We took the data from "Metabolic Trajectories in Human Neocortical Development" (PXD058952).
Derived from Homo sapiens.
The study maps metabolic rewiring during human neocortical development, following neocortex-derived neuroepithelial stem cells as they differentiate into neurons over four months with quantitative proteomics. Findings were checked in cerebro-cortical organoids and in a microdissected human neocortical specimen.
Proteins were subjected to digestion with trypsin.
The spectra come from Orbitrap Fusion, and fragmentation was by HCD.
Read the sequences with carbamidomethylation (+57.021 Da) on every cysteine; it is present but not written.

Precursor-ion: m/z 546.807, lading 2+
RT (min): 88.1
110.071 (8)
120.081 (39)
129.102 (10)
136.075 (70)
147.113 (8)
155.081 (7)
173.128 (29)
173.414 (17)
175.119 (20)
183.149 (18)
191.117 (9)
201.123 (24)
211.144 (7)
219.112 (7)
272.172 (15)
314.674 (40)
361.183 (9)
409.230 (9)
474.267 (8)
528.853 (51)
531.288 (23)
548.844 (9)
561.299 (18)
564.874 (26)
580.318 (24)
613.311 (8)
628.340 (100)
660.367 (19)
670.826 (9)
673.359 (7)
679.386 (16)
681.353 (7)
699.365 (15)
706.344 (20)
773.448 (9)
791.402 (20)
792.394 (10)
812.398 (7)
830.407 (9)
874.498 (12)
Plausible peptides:
  AFTLVSAVER - 99%
PTMs: none
Calculated monoisotopic mass: 1091.5975 Da
Intensity explained: 18%
Source protein: Transforming growth factor-beta receptor-associated protein 1 (TGFBRAP1, Q8WUH2)
Order not fixed by the main ion series: A1-F2, A7-E9
Matched peaks:
* 120.081 = imm(F)
* 175.119 = y1
* 191.117 = a2
* 219.112 = b2
* 474.267 = y4
* 561.299 = y5
* 660.367 = y6
* 773.448 = y7
* 874.498 = y8